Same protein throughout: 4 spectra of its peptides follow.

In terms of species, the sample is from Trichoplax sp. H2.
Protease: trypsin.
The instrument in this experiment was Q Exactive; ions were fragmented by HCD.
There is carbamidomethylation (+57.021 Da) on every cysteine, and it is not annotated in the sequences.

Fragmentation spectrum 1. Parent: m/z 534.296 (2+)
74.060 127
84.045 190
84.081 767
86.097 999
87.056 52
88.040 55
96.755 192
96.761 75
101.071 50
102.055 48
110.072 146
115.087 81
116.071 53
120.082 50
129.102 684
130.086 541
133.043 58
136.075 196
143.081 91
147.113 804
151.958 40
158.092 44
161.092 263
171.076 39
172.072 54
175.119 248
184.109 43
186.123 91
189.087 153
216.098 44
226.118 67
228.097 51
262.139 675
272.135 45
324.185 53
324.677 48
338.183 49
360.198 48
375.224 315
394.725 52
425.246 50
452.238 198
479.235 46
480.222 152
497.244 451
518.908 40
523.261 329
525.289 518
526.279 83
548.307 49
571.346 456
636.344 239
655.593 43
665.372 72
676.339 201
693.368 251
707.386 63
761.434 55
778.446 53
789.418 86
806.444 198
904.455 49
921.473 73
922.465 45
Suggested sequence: QPRDPVLDK [99%]
Peaks accounted for:
147.113	y1
262.139	y2
375.224	y3
571.346	y5
226.118	b2
497.244	b4
693.368	b6
806.444	b7
921.473	b8
129.102	y1-H2O
130.086	y1-NH3
479.235	b4-H2O
480.222	b4-NH3
676.339	b6-NH3
338.183	b6-H2O^2+
789.418	b7-NH3
394.725	b7-H2O^2+
904.455	b8-NH3
452.238	b8-H2O^2+
101.071	a1
665.372	a6
525.289	precursor-H2O^2+
272.135	internal RD
84.045	imm Q-NH3
84.081	imm K-NH3
86.097	imm L/I
88.040	imm D

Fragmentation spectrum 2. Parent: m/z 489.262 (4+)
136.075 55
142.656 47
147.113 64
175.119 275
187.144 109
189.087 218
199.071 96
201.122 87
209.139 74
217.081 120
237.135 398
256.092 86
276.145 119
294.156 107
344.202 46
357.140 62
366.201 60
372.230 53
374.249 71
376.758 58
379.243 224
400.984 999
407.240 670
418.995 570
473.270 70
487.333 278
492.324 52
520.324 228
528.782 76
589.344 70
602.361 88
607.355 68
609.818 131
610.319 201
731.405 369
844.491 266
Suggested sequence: HVGIISEGSETIEDIAKR [99%]
Peaks accounted for:
175.119	y1
374.249	y3
487.333	y4
602.361	y5
731.405	y6
366.201	y6^2+
844.491	y7
473.270	y8^2+
609.818	y11^2+
237.135	b2
294.156	b3
407.240	b4
520.324	b5
607.355	b6
528.782	y9-H2O^2+
276.145	b3-H2O
589.344	b6-H2O
209.139	a2
379.243	a4
189.087	internal SE-CO
199.071	internal SE-H2O
201.122	internal IS
217.081	internal SE

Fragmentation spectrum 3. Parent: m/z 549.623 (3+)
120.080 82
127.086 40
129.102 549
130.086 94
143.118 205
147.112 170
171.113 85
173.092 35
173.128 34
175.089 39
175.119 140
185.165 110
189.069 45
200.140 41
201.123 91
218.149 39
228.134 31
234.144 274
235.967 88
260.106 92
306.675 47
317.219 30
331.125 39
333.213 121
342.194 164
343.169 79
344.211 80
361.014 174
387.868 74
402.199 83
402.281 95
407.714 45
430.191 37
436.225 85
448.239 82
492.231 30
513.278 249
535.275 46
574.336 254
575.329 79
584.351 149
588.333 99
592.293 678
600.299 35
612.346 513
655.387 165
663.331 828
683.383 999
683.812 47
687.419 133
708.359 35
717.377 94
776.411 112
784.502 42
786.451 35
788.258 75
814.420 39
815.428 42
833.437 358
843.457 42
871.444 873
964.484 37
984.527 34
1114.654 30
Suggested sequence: RADIGVAMGIAGSDVSK [99%]
Peaks accounted for:
147.112	y1
234.144	y2
333.213	y3
448.239	y4
535.275	y5
592.293	y6
663.331	y7
776.411	y8
833.437	y9
964.484	y10
343.169	b3
513.278	b5
612.346	b6
306.675	b6^2+
683.383	b7
342.194	b7^2+
814.420	b8
407.714	b8^2+
871.444	b9
436.225	b9^2+
984.527	b10
129.102	y1-H2O
130.086	y1-NH3
815.428	y9-H2O
584.351	a6
655.387	a7
143.118	internal IG-CO
171.113	internal IG
189.069	internal MG
228.134	internal GVA
260.106	internal AMG
331.125	internal AGSD

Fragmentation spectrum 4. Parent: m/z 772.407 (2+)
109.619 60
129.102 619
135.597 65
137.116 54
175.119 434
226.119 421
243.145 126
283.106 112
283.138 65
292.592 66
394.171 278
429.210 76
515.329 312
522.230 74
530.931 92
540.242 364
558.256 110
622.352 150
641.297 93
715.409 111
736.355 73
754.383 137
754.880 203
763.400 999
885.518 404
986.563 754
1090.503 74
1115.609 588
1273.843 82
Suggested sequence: EGNKETIGAEQLVR [99%]
Peaks accounted for:
175.119	y1
515.329	y4
715.409	y6
885.518	y8
986.563	y9
1115.609	y10
622.352	y11^2+
429.210	b4
558.256	b5
283.106	b3-H2O
540.242	b5-H2O
641.297	b6-H2O
754.383	b7-H2O
763.400	precursor-H2O^2+
243.145	internal NK

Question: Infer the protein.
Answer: Sodium/potassium-transporting ATPase subunit alpha (TRIADDRAFT_63163, B3RIH3, Trichoplax adhaerens).

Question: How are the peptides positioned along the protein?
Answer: EGNKETIGAEQLVR (143-156), HVGIISEGSETIEDIAKR (597-614), RADIGVAMGIAGSDVSK (694-710), QPRDPVLDK (802-810).

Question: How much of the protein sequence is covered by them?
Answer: Covered: 58 of 991 residues = 6%.